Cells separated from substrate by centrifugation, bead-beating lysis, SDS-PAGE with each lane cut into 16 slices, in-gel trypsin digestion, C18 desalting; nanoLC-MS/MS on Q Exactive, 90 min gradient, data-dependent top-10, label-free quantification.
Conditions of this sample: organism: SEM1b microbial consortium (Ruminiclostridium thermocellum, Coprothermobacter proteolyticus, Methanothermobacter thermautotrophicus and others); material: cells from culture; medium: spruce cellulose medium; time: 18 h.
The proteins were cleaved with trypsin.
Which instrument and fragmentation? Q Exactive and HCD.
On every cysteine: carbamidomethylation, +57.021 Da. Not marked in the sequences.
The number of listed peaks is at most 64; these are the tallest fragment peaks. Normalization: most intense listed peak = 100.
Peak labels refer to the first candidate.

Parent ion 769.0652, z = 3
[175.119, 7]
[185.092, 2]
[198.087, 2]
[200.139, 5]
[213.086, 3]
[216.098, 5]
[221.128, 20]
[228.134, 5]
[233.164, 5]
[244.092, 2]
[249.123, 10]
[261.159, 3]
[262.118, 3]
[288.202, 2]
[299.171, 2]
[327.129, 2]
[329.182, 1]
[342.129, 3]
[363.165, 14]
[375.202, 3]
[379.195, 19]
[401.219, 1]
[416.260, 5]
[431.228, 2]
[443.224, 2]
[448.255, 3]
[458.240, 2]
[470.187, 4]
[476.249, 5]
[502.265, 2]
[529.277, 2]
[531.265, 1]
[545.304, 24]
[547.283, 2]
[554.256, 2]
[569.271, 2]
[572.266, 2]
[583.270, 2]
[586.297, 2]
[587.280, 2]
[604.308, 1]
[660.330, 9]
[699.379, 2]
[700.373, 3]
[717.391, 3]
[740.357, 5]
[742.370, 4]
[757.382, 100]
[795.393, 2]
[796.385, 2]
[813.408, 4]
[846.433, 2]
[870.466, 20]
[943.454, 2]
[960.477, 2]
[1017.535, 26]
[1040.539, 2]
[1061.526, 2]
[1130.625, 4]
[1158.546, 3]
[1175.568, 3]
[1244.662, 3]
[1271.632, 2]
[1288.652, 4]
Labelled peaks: y1 +R at 175.119, y2 +L at 288.202, y3 +Q at 416.260, y4 +E at 545.304, y5 +D at 660.330, y6 +P at 757.382, y6^2+ at 379.195, y7 +I at 870.466, y8 +F at 1017.535, y9 +L at 1130.625, y10 +N at 1244.662, b2 +TF at 249.123, b3 +N at 363.165, b4 +L at 476.249, b5 +A at 547.283, b6 +G at 604.308, b7 +L at 717.391, b8 +E at 846.433, b9 +N at 960.477, b10 +T at 1061.526, b11 +N at 1175.568, b12 +L at 1288.652, y6-NH3 at 740.357, b4-H2O at 458.240, b5-H2O at 529.277, b6-H2O at 586.297, b6-NH3 at 587.280, b7-H2O at 699.379, b9-NH3 at 943.454, b11-NH3 at 1158.546, b12-NH3 at 1271.632, a2 at 221.128, a4 at 448.255, int. PD-CO at 185.092, int. NT-H2O at 198.087, int. NL-CO at 200.139, int. PD at 213.086, int. NT at 216.098, int. NL at 228.134, int. LF-CO at 233.164, int. EN at 244.092, int. LF at 261.159, int. FN at 262.118, int. NLA at 299.171, int. TNL at 329.182, int. PDE at 342.129, int. FNL at 375.202, int. NTNL at 443.224, int. PDEQ at 470.187, int. PDEQL at 583.270
Top candidate: TFNLAGLENTNLFIPDEQLR
Match confidence: 99%
Alternatives: none close
Molecular formula: C103H161N27O33
Precursor error: -0.5 ppm
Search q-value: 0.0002
Source protein: cysteine-S-conjugate beta-lyase (COPRO5265_1490, B5Y668)
Protein positions: 239-258
Order not fixed by the main ion series: T1-F2